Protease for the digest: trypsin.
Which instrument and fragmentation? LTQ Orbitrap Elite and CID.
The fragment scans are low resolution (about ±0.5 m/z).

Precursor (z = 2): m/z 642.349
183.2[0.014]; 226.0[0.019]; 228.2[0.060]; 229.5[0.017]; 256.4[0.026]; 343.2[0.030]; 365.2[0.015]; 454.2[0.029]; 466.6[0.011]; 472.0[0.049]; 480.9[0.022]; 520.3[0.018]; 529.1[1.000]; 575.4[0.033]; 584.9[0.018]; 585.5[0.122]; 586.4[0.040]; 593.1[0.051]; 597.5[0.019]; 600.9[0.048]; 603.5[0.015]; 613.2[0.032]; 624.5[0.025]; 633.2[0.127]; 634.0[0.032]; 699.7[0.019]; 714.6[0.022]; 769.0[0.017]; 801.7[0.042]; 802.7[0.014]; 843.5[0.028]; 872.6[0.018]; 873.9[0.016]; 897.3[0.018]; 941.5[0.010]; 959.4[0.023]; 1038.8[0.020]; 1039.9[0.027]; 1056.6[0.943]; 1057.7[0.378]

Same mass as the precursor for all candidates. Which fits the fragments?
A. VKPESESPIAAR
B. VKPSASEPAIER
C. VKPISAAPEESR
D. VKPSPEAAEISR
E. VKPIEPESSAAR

The peptide is VKPSASEPAIER (B).

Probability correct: 99%
Peaks accounted for:
ion	m/z
b2+	228.2
y10++	529.1
y5+	585.5
y5+ isotope	586.4
y11++	593.1
precursor-H2O++	633.2
y6+	714.6
y7+	801.7
y7+ isotope	802.7
y10-NH3+	1039.9
y10+	1056.6
y10+ isotope	1057.7